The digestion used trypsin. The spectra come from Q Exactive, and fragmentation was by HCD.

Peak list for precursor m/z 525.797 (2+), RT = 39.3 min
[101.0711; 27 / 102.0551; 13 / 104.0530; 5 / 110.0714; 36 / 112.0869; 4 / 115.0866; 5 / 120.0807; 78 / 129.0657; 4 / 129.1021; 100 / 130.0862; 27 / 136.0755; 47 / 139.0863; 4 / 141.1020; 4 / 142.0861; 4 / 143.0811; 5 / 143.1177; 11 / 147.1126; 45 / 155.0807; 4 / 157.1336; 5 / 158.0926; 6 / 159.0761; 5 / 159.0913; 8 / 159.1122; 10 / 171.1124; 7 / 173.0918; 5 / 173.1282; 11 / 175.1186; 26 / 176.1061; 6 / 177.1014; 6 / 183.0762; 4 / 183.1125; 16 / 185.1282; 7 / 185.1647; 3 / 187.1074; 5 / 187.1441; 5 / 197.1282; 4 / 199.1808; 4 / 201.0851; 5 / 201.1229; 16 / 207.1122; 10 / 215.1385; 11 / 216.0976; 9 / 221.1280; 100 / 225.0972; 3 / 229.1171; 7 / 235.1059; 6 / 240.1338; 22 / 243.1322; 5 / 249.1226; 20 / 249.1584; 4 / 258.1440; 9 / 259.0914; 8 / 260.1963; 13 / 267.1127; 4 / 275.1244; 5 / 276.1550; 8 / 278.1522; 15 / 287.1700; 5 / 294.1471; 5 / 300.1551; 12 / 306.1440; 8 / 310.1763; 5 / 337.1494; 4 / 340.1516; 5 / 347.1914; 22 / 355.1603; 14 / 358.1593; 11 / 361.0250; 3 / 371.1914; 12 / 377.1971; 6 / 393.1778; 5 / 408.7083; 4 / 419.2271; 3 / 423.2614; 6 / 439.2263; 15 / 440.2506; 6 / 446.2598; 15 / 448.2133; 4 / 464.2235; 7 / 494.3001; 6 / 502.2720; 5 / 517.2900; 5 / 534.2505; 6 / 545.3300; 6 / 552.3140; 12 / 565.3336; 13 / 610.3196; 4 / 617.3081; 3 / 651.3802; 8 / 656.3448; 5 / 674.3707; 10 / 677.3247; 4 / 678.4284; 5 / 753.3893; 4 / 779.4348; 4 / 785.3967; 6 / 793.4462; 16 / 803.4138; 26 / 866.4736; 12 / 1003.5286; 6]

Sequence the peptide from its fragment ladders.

For precursor m/z 525.797 and charge 2+: neutral mass 1049.579 Da.

Beginning at water plus a proton (19.018), read the y ions from the C-terminus:
y1 147.1126: +128.0948 = K
y2 260.1963: +113.0837 = L/I
y3 423.2614: +163.0651 = Y
y4 494.3001: +71.0387 = A
y5 565.3336: +71.0335 = A
y6 678.4284: +113.0948 = L/I
y7 793.4462: +115.0178 = D
Gap from the last y ion to MH+: 257.14 = tentatively E + K, or R + T, order unknown

Combined: {257.14}DLAAYLK. These steps give only the mass of each gap. L is written for L/I.

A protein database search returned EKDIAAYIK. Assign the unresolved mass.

The gap of 257.14 is EK, calculated 257.138.
Total: 1049.576 Da calculated, 1049.579 Da from the precursor.

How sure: 99%
Interpreted peaks:
| m/z | ion |
|---|---|
| 129.1021 | y1-18 |
| 136.0755 | imm(Y) |
| 147.1126 | y1 |
| 130.0862 | y1-17 |
| 240.1338 | b2-18 |
| 793.4462 | y7 |
| 355.1603 | b3-18 |
| 102.0551 | a1 |
| 565.3336 | y5 |
| 260.1963 | y2 |
| 371.1914 | int(DIAA) |
| 300.1551 | int(DIA) |
| 258.1440 | b2 |
| 306.1440 | int(AAY) |
| 494.3001 | y4 |
| 423.2614 | y3 |
| 517.2900 | p-17^2+ |
| 678.4284 | y6 |
| 610.3196 | b6-18 |
| 419.2271 | int(IAAY) |